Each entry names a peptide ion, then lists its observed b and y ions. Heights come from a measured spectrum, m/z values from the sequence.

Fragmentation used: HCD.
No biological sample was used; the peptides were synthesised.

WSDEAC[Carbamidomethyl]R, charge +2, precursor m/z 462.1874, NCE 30
175.12 17 y1
274.12 5 b2
335.15 18 y2
406.19 32 y3
535.23 42 y4
650.26 64 y5
737.29 100 y6

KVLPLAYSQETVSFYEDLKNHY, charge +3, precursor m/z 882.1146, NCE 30
182.08 28 y1
228.17 20 b2
319.14 28 y2
341.25 100 b3
433.18 24 y3
438.31 4 b4
459.72 4 y7++
541.25 16 y8++
551.39 12 b5
561.28 24 y4
565.32 12 b10++
614.79 12 y9++
615.84 16 b11++
622.43 24 b6
658.30 32 y10++
665.37 8 b12++
674.36 24 y5
707.84 8 y11++
708.89 8 b13++
758.36 8 y12++
785.49 28 b7
789.39 36 y6
886.91 4 y14++
918.43 32 y7
930.43 16 y15++
1000.58 12 b9
1011.96 12 y16++
1047.48 20 y17++
1081.49 48 y8
1104.02 8 y18++
1129.63 16 b10
1152.54 88 y19++
1209.09 16 y20++
1228.56 20 y9
1230.67 12 b11
1315.60 36 y10
1329.74 4 b12
1414.66 4 y11

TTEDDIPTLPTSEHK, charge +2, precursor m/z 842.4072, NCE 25
147.11 3 y1
203.10 3 b2
447.17 4 b4
505.27 2 y9++
561.81 2 y10++
562.20 19 b5
675.28 22 b6
698.35 24 y6
741.36 3 y13++
772.34 2 b7
811.43 2 y7
873.38 2 b8
912.48 4 y8
986.47 4 b9
1009.53 100 y9
1122.62 6 y10
1237.64 2 y11
1352.67 2 y12
1481.71 2 y13

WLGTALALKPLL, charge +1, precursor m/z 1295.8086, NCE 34
300.17 59 b2
342.24 88 y3
470.33 100 y4
529.28 56 b5
583.42 23 y5
642.36 52 b6
713.40 80 b7
826.48 23 b8

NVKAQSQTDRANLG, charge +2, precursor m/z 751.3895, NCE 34
189.12 3 y2
214.12 21 b2
342.21 6 b3
413.25 21 b4
530.30 23 y5
541.31 4 b5
644.83 55 y12++
645.33 27 y6
657.33 9 b12++
694.37 6 y13++
713.87 6 b13++
746.38 10 y7
874.44 14 y8
961.47 47 y9
1089.53 48 y10
1160.57 100 y11
1288.66 35 y12

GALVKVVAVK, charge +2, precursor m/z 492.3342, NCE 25
129.07 7 b2
147.11 63 y1
242.15 77 b3
246.18 15 y2
317.22 13 y3
322.23 4 y6++
341.22 25 b4
369.75 3 b8++
371.76 26 y7++
416.29 10 y4
428.30 89 y8++
463.82 15 y9++
469.31 4 b5
515.36 38 y5
568.38 13 b6
643.45 100 y6
667.45 16 b7
738.49 44 b8
742.52 62 y7
837.56 50 b9
855.60 15 y8